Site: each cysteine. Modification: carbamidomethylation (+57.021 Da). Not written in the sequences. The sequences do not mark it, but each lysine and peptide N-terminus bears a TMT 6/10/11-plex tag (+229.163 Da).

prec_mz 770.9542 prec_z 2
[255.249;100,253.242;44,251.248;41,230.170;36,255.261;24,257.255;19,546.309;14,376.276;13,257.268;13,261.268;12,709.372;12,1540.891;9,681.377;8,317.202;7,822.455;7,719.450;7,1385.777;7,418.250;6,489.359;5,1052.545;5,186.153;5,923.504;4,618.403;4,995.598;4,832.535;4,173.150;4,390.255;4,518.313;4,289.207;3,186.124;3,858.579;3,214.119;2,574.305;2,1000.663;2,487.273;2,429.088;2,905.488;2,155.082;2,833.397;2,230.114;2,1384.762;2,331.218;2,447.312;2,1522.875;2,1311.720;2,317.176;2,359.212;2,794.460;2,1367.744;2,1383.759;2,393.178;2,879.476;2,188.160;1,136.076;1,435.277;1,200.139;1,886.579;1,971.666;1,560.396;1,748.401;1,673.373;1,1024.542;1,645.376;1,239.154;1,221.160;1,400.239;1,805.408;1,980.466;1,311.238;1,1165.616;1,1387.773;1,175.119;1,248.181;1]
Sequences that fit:
#1 STQYLTELK, probability 0.99
Formula: C64[13C]8H119N13[15N]2O21
Monoisotopic mass: 1539.8914 Da
Precursor mass error: +1.6 ppm
Bonds covered: 8 of 8
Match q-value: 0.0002
Protein: Apolipoprotein Eb (A0A3Q2DAB1)
Location: 190-198
Residues the ladder does not order: none
Peak identities:
Y immonium	136.076
intact tag	230.170
a1+	289.207
b1+	317.202
y1+	376.276
a2+	390.255
int. TQY	393.178
b2-H2O+	400.239
b2+	418.250
y2+	489.359
a3+	518.313
b3+	546.309
y3+	618.403
a4+	681.377
b4+	709.372
y4+	719.450
a5+	794.460
b5+	822.455
y5+	832.535
b6-H2O+	905.488
b6+	923.504
y6+	995.598
b7+	1052.545
precursor+	1540.891

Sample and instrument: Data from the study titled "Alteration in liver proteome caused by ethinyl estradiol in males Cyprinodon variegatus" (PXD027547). The sample is from Cyprinodon variegatus. Proteins were proteolysed with trypsin. Acquisition instrument: LTQ Orbitrap Elite.